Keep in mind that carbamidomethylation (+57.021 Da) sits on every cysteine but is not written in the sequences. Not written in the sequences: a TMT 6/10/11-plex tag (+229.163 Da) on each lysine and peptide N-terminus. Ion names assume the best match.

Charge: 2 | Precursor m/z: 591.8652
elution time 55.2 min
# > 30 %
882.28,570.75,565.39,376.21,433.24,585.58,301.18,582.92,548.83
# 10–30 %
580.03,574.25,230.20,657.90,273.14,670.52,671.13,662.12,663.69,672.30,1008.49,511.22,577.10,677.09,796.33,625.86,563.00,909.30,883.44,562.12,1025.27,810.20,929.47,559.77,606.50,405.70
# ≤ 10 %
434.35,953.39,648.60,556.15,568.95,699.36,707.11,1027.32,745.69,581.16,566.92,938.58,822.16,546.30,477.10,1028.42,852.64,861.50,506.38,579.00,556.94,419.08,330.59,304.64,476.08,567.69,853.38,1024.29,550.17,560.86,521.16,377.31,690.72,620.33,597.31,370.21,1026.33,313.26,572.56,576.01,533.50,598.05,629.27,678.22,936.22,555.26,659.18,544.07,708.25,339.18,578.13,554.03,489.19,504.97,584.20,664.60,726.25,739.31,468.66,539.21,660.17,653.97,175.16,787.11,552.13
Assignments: 175.16: y1 | 273.14: a1 | 301.18: b1 | 370.21: a2 | 511.22: b3 | 582.92: prec-H2O++ | 672.30: y6 | 739.31: b5 | 882.28: y8 | 883.44: y8 isotope | 909.30: b7 | 1008.49: b8
Sequence: APIPMAVVR
How sure: probable, 90%
Modified residues: only the fixed ones
Formula: C51[13C]4H96N13[15N]O12S
Explained intensity: 22%
Bond coverage: 5 of 8
Taxon: Mus musculus
Order not fixed by the main ion series: P2-I3, P4-M5, A6-V7

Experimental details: The biological source of the sample is Mus musculus. Enzyme: trypsin. The fragmentation method was CID. Fragment tolerance: 0.5 m/z.